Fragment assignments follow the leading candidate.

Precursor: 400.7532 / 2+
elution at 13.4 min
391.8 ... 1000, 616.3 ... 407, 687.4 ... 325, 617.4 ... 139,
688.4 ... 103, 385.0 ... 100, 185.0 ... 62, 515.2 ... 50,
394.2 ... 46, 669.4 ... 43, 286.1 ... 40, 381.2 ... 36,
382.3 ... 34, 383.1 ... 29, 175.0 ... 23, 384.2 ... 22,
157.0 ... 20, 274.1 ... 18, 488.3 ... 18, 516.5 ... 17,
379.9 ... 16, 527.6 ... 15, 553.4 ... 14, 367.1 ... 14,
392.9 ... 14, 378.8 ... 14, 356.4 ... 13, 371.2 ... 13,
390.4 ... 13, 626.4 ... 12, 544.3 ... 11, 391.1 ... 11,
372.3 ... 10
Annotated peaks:
  391.8 parent-H2O 2+
  616.3 y6
  687.4 y7
  617.4 y6 13C
  688.4 y7 13C
  185.0 b2
  515.2 y5
  669.4 y7-H2O
  286.1 b3
  175.0 y1
ID: IATGGLLR
Confidence in the match: 40%
Other possibilities: LATLAGVR 25%
Different peptides fit this precursor.
Neutral mass: 799.492 Da

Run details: The protease here was trypsin. Precursors were fragmented using CID; instrument: Orbitrap Exploris 480. Low-resolution MS/MS; allow 0.5 m/z on fragment masses.